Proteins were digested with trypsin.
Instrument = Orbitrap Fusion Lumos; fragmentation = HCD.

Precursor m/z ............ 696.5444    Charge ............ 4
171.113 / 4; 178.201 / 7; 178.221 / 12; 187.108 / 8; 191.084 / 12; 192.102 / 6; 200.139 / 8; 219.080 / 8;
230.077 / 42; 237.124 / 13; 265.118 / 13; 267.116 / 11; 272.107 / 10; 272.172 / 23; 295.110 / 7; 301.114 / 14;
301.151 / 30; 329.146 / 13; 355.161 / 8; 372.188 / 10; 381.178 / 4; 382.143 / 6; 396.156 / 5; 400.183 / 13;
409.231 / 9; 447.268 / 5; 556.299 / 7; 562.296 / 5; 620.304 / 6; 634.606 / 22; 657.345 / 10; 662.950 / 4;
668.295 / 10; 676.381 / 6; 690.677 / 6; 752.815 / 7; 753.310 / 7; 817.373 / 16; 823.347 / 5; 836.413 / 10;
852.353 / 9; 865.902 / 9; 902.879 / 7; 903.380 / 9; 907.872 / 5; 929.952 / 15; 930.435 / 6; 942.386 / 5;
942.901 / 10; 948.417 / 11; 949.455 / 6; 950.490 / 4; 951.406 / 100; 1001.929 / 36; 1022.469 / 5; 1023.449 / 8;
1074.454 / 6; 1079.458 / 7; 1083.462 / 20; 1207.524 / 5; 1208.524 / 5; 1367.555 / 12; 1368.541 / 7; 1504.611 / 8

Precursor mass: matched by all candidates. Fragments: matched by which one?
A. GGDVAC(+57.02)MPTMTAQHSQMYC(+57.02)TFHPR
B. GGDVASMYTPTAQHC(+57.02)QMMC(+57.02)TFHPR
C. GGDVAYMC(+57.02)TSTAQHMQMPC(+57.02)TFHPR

Option: B; peptide: GGDVASMYTPTAQHC(+57.02)QMMC(+57.02)TFHPR.

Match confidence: 99%
Marked peaks:
y2	272.172
y3	409.231
y4	556.299
y5	657.345
y6	817.373
y7	948.417
y8	1079.458
y9	1207.524
y10	1367.555
y11	1504.611
y13²⁺	852.353
y14²⁺	902.879
y15²⁺	951.406
y15³⁺	634.606
y16²⁺	1001.929
y16³⁺	668.295
y17²⁺	1083.462
b3	230.077
b4	329.146
b5	400.183
y15-NH3²⁺	942.901
y17-H2O²⁺	1074.454
a4	301.151
a5	372.188
internal VA	171.113
internal SM-CO	191.084
internal SM	219.080
internal YT-CO	237.124
internal YT	265.118
internal MY-CO	267.116
internal MY	295.110
internal SMY	382.143
internal MYT	396.156
y14²⁺ isotope	903.380
y9 isotope	1208.524